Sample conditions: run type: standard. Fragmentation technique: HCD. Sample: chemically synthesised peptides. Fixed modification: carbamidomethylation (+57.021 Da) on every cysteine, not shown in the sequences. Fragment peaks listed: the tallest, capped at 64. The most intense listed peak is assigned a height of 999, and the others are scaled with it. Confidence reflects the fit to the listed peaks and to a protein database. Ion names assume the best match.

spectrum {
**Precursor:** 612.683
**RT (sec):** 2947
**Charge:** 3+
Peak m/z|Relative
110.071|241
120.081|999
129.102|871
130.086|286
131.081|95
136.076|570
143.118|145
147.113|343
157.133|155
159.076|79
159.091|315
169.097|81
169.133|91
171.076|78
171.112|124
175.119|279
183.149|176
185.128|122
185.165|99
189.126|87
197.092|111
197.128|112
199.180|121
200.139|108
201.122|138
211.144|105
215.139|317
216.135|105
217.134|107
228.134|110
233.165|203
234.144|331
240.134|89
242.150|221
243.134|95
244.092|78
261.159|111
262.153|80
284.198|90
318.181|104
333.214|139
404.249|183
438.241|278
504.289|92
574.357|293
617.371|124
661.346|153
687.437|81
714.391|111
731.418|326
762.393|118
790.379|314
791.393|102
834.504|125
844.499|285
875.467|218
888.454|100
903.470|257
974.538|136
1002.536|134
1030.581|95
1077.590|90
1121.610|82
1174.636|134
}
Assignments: 147.113: y1, 234.144: y2, 333.214: y3, 404.249: y4, 574.357: y6, 687.437: y7, 834.504: y8, 243.134: b2, 790.379: b6, 903.470: b7, 1002.536: b8, 129.102: y1-H2O, 130.086: y1-NH3, 216.135: y2-H2O, 731.418: y13-H2O^2+, 215.139: a2, 762.393: a6, 875.467: a7, 974.538: a8, 143.118: internal-LG-CO, 157.133: internal-IA-CO, 171.112: internal-LG, 185.128: internal-IA, 200.139: internal-NL-CO, 228.134: internal-NL, 233.165: internal-FL-CO, 242.150: internal-GIA, 244.092: internal-EN, 261.159: internal-FL, 284.198: internal-LGI, 318.181: internal-FLG, 120.081: immonium F, 136.076: immonium Y
Peptide: LENYRNLVFLGIAVSK
P(correct): 0.99
Also possible: none
Formula: C85H138N22O23
Calculated monoisotopic mass: 1835.0305 Da
Intensity explained: 65%
Bond coverage: 10 of 15
Residues the ladder does not order: L1-E2, N3-N6, G11-I12
Likely also present: ASENLFGSWLNLNKSR (3+), giving 159.076: b2, 175.119: y1, 262.153: y2, 504.289: y4, 617.371: y5, 844.499: y7, 1030.581: y8, 1174.636: y10